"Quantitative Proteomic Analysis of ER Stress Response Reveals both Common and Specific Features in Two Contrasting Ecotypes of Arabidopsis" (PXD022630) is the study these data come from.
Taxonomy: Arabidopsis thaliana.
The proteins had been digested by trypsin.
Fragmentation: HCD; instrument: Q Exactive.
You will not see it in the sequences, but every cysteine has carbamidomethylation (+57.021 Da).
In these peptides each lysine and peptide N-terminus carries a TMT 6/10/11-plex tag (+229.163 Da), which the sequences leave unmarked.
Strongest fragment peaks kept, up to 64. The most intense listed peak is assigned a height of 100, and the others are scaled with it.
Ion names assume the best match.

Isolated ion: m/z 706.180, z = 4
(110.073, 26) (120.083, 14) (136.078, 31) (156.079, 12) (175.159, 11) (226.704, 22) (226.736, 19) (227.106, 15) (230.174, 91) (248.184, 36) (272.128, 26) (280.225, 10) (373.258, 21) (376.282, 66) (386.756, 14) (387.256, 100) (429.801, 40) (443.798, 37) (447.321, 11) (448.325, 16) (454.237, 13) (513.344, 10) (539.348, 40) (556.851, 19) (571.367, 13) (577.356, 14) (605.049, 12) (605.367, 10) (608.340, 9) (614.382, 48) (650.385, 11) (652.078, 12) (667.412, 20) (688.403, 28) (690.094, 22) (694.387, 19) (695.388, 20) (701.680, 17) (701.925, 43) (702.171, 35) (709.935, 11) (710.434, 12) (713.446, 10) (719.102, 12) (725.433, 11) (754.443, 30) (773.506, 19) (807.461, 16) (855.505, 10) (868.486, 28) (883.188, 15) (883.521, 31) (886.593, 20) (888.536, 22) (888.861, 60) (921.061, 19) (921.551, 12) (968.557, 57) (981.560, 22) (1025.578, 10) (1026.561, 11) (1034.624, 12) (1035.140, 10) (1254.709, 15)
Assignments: 376.282 y1 | 539.348 y2 | 667.412 y3 | 754.443 y4 | 868.486 y5 | 855.505 y10²⁺ | 968.557 y12²⁺ | 773.506 b3 | 387.256 b3²⁺ | 886.593 b4 | 443.798 b4²⁺ | 556.851 b6²⁺ | 571.367 b9³⁺ | 921.061 b10²⁺ | 614.382 b10³⁺ | 652.078 b11³⁺ | 1034.624 b12²⁺ | 690.094 b12³⁺ | 719.102 b13³⁺ | 650.385 y3-NH3 | 701.680 p-H2O⁴⁺ | 701.925 p-NH3⁴⁺ | 227.106 PE internal | 136.078 imm. Y | 230.174 intact tag | 702.171 p-NH3⁴⁺+i | 921.551 b10²⁺+i | 1035.140 b12²⁺+i
Candidate: KGEIPELKEELNSQYK (confidence 99%)
Elemental formula: C116[13C]16H217N25[15N]4O37 | Explained intensity: 56% | Neutral mass: 2820.691 Da